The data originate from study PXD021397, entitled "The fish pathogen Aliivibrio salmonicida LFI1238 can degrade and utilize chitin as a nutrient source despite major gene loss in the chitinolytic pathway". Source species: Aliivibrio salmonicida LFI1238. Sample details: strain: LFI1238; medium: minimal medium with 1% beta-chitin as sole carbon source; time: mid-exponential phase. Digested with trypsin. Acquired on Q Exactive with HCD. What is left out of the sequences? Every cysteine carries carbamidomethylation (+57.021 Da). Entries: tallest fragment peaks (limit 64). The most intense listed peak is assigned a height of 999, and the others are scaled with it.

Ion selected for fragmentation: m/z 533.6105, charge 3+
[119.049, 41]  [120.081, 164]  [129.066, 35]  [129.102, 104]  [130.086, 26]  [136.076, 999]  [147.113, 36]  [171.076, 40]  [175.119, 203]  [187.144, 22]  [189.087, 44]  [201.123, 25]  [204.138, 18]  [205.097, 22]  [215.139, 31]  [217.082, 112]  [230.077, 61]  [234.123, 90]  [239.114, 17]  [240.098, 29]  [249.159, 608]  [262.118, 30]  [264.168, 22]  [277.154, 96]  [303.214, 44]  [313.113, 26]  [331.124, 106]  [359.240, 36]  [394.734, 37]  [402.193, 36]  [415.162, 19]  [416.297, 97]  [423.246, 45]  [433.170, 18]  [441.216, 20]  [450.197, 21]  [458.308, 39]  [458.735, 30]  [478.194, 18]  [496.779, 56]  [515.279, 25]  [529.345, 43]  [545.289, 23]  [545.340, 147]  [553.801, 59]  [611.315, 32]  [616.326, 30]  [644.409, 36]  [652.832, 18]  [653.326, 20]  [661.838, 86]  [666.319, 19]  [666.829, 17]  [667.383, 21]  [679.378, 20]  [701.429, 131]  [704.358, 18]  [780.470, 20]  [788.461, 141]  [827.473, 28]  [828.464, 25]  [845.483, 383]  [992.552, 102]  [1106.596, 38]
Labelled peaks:
| m/z | ion |
|---|---|
| 175.119 | y1 |
| 303.214 | y2 |
| 416.297 | y3 |
| 545.340 | y4 |
| 644.409 | y5 |
| 701.429 | y6 |
| 788.461 | y7 |
| 394.734 | y7(2+) |
| 845.483 | y8 |
| 423.246 | y8(2+) |
| 992.552 | y9 |
| 496.779 | y9(2+) |
| 1106.596 | y10 |
| 553.801 | y10(2+) |
| 611.315 | y11(2+) |
| 661.838 | y12(2+) |
| 277.154 | b2 |
| 264.168 | y4-H2O(2+) |
| 827.473 | y8-H2O |
| 828.464 | y8-NH3 |
| 545.289 | y10-NH3(2+) |
| 652.832 | y12-H2O(2+) |
| 653.326 | y12-NH3(2+) |
| 249.159 | a2 |
| 187.144 | int(LT-CO) |
| 189.087 | int(TD-CO) |
| 205.097 | int(FG) |
| 215.139 | int(LT) |
| 217.082 | int(TD) |
| 230.077 | int(DN) |
| 234.123 | int(NF-CO) |
| 262.118 | int(NF) |
| 313.113 | int(TDN-H2O) |
| 331.124 | int(TDN) |
| 478.194 | int(TDNF) |
| 120.081 | F immonium |
| 136.076 | Y immonium |
Leading candidate: YLTDNFGSGVELKR
How sure: near certain, 99%
PTMs: none
Theoretical neutral mass: 1597.8100 Da
Precursor error: -0.2 ppm
Explained intensity: 84%
Backbone bonds with an ion: 12 of 13
From protein: Arginine/ornithine periplasmic binding protein-dependent transporter (aotJ, B6EH61)
Protein's organism: Aliivibrio salmonicida
Neutral mass: 1597.810 Da
Residues the ladder does not order: Y1-L2